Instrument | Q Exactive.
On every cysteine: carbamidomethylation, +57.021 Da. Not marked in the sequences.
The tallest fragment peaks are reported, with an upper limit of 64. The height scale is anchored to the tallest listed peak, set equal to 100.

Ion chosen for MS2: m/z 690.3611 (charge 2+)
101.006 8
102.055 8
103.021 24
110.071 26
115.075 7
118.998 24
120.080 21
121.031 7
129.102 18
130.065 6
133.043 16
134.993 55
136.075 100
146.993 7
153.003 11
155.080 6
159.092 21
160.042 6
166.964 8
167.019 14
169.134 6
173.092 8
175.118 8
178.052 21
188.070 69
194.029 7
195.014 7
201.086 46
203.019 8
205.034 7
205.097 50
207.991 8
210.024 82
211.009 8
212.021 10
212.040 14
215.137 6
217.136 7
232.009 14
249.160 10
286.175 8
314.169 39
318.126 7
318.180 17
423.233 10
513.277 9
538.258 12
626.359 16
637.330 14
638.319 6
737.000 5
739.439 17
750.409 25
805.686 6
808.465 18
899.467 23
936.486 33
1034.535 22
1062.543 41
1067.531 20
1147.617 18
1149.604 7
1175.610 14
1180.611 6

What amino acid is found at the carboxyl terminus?
Residue: tryptophan (W).

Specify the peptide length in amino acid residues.
11 residues long.

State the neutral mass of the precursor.
By the relation M = (m/z − 1.00728) × 2, M is 1378.708 Da.

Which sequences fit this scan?
RIGGEILCYIW 99%

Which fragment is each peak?
136.075 immonium Y
205.097 y1
1062.543 b9
899.467 b8
1034.535 a9
159.092 immonium W
1147.617 a10
318.180 y2
739.439 b7
626.359 b6
133.043 immonium C(cam)
1175.610 b10
513.277 b5
102.055 immonium E

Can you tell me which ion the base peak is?
m/z 136.075, ion immonium Y, the immonium ion of tyrosine.

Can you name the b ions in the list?
b5, b6, b7, b8, b9 and b10.

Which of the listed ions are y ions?
y1 and y2.

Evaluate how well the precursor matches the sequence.
Calculation gives m/z 690.3606, hence an error of +0.7 ppm.